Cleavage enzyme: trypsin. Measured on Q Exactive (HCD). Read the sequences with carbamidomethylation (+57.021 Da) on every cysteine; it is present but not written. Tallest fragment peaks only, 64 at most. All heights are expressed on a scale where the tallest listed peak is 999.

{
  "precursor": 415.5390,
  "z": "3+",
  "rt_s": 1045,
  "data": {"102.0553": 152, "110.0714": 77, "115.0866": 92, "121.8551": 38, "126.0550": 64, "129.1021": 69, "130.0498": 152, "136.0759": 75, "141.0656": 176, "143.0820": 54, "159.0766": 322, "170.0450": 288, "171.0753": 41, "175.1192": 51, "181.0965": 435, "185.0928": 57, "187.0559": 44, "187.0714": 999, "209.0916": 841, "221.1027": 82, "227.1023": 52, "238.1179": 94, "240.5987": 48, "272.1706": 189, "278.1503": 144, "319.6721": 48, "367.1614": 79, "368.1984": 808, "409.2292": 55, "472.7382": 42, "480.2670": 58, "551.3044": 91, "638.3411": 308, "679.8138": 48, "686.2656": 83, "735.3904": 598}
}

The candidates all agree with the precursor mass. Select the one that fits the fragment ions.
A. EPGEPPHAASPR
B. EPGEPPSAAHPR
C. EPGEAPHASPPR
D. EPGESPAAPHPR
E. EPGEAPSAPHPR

The answer is B, EPGEPPSAAHPR. Match counts for b and y ions: 7 for A, 10 for B, 3 for C, 4 for D and 4 for E.

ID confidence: 99%
Marked peaks:
| m/z | ion |
|---|---|
| 102.0553 | a1 |
| 110.0714 | imm H |
| 115.0866 | internal AA-CO |
| 141.0656 | internal SA-H2O |
| 143.0820 | internal AA |
| 159.0766 | internal SA |
| 175.1192 | y1 |
| 185.0928 | internal PS |
| 187.0714 | internal GE |
| 209.0916 | b2-H2O |
| 227.1023 | b2 |
| 272.1706 | y2 |
| 319.6721 | y6^2 |
| 368.1984 | y7^2 |
| 409.2292 | y3 |
| 480.2670 | y4 |
| 551.3044 | y5 |
| 638.3411 | y6 |
| 735.3904 | y7 |